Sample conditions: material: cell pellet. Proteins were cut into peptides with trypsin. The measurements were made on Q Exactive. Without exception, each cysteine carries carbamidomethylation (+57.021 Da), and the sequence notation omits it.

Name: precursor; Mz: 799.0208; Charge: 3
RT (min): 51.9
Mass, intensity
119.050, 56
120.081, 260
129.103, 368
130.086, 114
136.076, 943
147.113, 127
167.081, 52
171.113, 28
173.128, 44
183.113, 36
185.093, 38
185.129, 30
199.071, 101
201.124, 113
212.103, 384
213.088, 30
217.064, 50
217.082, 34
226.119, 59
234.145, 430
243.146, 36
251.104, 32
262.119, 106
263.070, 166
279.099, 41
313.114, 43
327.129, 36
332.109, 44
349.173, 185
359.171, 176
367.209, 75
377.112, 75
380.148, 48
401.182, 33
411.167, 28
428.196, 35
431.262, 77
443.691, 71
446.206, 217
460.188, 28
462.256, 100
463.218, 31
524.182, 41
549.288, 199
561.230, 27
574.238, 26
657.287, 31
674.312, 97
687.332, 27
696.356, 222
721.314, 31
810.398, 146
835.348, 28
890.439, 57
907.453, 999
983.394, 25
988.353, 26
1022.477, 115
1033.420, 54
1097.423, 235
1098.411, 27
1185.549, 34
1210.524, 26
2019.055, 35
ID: M[Oxidation]DNFNKTDDLYDPNFSIDSK
P(correct): 99%
Other contenders: -
Modifications: oxidation on M1
Chemical formula: C103H151N25O39S
Error: +3.5 ppm
Backbone bonds with an ion: 14 of 19
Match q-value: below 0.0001
Protein: Uncharacterized protein (HMPREF9195_01592, A0AA87TG80)
Location: 1-20
Neutral mass: 2394.041 Da
Residues whose order the peaks leave open: M1-D2, N5-D9
Fragment matches:
y(8): 907.453
Imm-Y: 136.076
y(2): 234.145
internal-PN: 212.103
y(1)-18: 129.103
Imm-F: 120.081
b(9): 1097.423
y(6): 696.356
internal-PNFS: 446.206
y(5): 549.288
y(3): 349.173
internal-PNF: 359.171
b(2): 263.070
y(7): 810.398
y(1): 147.113
y(9): 1022.477
y(1)-17: 130.086
internal-SI: 201.124
internal-NF: 262.119
b(2)-64: 199.071
y(4): 462.256
internal-PNFSID: 674.312
b(3): 377.112
b(9)-64: 1033.420
internal-SI-28: 173.128
internal-TDD: 332.109
b(3)-64: 313.114
b(4): 524.182
internal-YD: 279.099
internal-DP-28: 185.093
internal-SI-18: 183.113
internal-DPN: 327.129
internal-NK: 243.146
internal-TD: 217.082
y(10): 1185.549
internal-YD-28: 251.104
internal-FSID: 463.218
internal-DP: 213.088